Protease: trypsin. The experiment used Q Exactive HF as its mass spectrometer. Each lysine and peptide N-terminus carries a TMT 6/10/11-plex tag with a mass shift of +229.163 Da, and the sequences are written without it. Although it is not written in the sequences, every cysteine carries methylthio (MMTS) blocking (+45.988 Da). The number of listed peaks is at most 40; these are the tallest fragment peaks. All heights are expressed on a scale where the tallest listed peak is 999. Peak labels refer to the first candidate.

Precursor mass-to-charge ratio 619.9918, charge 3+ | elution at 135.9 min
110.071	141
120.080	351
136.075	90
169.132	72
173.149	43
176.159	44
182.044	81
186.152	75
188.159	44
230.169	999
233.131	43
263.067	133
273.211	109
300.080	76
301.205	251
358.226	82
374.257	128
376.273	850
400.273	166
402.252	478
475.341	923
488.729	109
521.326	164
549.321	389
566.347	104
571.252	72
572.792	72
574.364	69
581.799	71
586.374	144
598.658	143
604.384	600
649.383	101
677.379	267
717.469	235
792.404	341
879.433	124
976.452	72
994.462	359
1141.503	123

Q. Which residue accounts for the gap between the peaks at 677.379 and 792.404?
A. The residue mass of aspartate (D) is 115.027, which matches the gap of 115.025.

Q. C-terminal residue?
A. It is lysine (K).

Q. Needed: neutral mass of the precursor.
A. Take the m/z, subtract 1.00728, multiply what remains by 3, and you get 1856.954 Da.

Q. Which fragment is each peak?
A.
y1 376.273
y2 475.341
y3 604.384
y4 717.469
b1 301.205
b2 402.252
b3 549.321
b4 677.379
b5 792.404
b6 879.433
b7 994.462
b8 1141.503
y3-H2O 586.374
b7-H2O 976.452
a1 273.211
a2 374.257
a3 521.326
a4 649.383
p-CH4SO+++ 598.658
internal-DM(+15.99) 263.067
F immonium 120.080
whole tag 230.169

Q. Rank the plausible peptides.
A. ATFQDSDM(+15.99)LEVK [99%]

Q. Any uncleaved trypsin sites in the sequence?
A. No site was missed.